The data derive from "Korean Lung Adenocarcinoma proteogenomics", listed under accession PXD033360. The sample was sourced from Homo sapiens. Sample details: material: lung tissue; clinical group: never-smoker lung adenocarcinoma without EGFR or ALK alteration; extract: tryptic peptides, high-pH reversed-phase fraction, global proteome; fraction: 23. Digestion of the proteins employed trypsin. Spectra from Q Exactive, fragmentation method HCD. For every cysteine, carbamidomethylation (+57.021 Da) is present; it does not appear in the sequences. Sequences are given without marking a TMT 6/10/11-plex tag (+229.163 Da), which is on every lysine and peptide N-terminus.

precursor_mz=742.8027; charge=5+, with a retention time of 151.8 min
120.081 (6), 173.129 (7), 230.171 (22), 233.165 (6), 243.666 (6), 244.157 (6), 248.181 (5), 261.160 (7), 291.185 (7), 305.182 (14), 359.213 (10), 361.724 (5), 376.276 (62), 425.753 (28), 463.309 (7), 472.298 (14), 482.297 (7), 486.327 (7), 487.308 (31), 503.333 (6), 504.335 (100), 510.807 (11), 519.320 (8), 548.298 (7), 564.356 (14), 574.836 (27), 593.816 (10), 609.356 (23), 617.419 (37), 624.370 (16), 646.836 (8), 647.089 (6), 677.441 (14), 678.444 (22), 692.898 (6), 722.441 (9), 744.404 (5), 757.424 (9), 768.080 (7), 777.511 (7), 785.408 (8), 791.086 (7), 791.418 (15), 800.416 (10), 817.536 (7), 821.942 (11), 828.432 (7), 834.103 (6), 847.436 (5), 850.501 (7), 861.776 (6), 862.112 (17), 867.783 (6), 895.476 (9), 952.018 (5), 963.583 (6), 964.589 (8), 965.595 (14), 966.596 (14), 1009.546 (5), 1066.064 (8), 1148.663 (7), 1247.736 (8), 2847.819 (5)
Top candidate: EIHLQIGQVHEEFINNM[Oxidation]ANTTVESLIQK (90%)
Mods: oxidation on M17
Formula: C157[13C]8H267N41[15N]2O51S
Theoretical neutral mass: 3708.9551 Da
Share of listed intensity explained: 66%
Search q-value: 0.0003
Protein match: F-BAR domain only protein 2 (FCHO2, Q0JRZ9)
Protein positions: 226-253
Species: Homo sapiens
Order taken from the database: M17-E23, S24-L25
Ion assignments: y1 = 376.276, y2 = 504.335, y3 = 617.419, y5 = 817.536, b1 = 359.213, b2 = 472.298, b3 = 609.356, b3²⁺ = 305.182, b4 = 722.441, b4²⁺ = 361.724, b5 = 850.501, b5²⁺ = 425.753, b6 = 963.583, b6²⁺ = 482.297, b7²⁺ = 510.807, b8 = 1148.663, b8²⁺ = 574.836, b9 = 1247.736, b9²⁺ = 624.370, b10²⁺ = 692.898, b11²⁺ = 757.424, b12²⁺ = 821.942, b12³⁺ = 548.298, b13²⁺ = 895.476, b14²⁺ = 952.018, b16²⁺ = 1066.064, y2-H2O = 486.327, y2-NH3 = 487.308, y2-NH3²⁺ = 244.157, int FI-CO = 233.165, int FI = 261.160, F immonium = 120.081, tag ion = 230.171